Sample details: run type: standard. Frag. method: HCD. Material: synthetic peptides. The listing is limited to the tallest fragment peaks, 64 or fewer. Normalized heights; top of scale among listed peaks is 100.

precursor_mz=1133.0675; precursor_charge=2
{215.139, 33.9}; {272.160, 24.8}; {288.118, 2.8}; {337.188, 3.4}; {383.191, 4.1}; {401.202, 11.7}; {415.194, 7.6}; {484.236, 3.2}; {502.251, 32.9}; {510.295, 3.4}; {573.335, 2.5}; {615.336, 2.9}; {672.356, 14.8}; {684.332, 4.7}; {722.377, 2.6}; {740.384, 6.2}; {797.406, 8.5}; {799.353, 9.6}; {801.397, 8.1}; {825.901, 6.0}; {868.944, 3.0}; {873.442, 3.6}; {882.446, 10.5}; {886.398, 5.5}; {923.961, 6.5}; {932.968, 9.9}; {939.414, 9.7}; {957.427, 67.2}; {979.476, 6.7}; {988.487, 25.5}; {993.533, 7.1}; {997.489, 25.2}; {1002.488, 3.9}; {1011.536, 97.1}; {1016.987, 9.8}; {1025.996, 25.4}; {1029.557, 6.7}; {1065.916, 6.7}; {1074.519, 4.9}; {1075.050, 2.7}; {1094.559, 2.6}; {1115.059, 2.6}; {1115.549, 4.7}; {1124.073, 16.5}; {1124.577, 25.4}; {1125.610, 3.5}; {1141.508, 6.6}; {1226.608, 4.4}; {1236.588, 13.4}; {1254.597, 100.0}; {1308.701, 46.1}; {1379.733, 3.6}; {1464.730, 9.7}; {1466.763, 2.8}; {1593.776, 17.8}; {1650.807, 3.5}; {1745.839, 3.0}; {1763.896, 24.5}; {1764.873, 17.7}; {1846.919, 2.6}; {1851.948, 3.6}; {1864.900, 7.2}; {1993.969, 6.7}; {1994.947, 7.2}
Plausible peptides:
1. EERPTADSAPSLPLEGITEGPV (confidence 0.99)
Modified residues: none; Formula: C97H157N25O37; Monoisotopic mass: 2264.1172 Da; Explained intensity: 88%; Bond coverage: 15 of 21; Observed mass: 2264.120 Da
Assignments: y2 at 215.139; y3 at 272.160; TAD internal at 288.118; y4-H2O at 383.191; y4 at 401.202; b3 at 415.194; y5-H2O at 484.236; y5 at 502.251; PLEGI internal at 510.295; y6 at 615.336; y7 at 672.356; b6 at 684.332; b7 at 799.353; y8 at 801.397; b16 2+ at 825.901; b17-H2O 2+ at 873.442; b17 2+ at 882.446; b8 at 886.398; b18-H2O 2+ at 923.961; b18 2+ at 932.968; b9-H2O at 939.414; b9 at 957.427; b19-H2O 2+ at 988.487; y10-H2O at 993.533; b19 2+ at 997.489; y10 at 1011.536; b20-H2O 2+ at 1016.987; b20 2+ at 1025.996; b21 2+ at 1074.519; p-H2O 2+ at 1124.073; p-H2O 2+ isotope at 1124.577; b11 at 1141.508; a12 at 1226.608; b12-H2O at 1236.588; b12 at 1254.597; y13 at 1308.701; y14 at 1379.733; b14 at 1464.730; y15 at 1466.763; b15 at 1593.776; b16 at 1650.807; b17 at 1763.896; b18-H2O at 1846.919; b19 at 1993.969